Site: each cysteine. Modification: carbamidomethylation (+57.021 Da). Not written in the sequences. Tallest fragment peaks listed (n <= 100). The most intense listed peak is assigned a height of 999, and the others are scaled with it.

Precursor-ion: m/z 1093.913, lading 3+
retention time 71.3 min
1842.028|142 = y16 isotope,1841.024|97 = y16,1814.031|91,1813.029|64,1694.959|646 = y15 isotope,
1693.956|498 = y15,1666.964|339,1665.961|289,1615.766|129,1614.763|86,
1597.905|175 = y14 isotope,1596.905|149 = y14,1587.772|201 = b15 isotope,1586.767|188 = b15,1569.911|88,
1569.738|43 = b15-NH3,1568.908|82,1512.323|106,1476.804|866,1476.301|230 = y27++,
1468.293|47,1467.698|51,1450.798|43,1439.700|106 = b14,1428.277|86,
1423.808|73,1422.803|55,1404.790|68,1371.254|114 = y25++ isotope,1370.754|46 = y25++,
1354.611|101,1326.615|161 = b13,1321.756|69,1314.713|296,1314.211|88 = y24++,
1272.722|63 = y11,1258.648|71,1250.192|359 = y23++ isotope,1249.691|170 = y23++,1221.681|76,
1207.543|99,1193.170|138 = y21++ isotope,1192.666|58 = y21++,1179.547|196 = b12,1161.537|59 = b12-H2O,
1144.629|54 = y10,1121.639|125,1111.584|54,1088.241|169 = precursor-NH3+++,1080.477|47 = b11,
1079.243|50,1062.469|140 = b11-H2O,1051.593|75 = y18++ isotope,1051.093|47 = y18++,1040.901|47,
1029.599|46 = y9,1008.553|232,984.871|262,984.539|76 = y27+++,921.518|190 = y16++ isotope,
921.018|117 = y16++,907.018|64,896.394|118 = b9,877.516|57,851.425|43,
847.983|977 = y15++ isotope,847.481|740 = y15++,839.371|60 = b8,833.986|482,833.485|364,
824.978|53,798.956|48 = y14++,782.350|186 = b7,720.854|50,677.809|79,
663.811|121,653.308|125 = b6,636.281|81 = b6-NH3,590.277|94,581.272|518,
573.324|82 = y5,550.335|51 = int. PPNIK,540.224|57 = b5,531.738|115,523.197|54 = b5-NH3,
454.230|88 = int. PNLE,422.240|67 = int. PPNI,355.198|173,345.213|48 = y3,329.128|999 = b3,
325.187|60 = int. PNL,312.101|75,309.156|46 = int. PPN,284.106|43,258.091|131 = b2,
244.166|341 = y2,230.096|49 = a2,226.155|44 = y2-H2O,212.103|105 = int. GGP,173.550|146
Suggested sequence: CPAPNLEGGPSVFIFPPNIKDVLMIS[Formyl]LTPK
ID confidence: 75%
Other possibilities: CPAPNLEGGPSVFIFPPNIKDVLMISLT[Formyl]PK (10%); anything else (15%)

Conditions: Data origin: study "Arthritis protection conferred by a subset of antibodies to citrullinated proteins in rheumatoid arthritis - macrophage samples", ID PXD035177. The sample is from Mus musculus. Sample details: material: macrophage protein extract; treatment: LPS stimulation overnight; dose: 500 ng/ml LPS; extract: immunoprecipitation with biotinylated monoclonal antibody. Enzymatic digestion was performed using trypsin. Spectra from Orbitrap Fusion Lumos, fragmentation method HCD.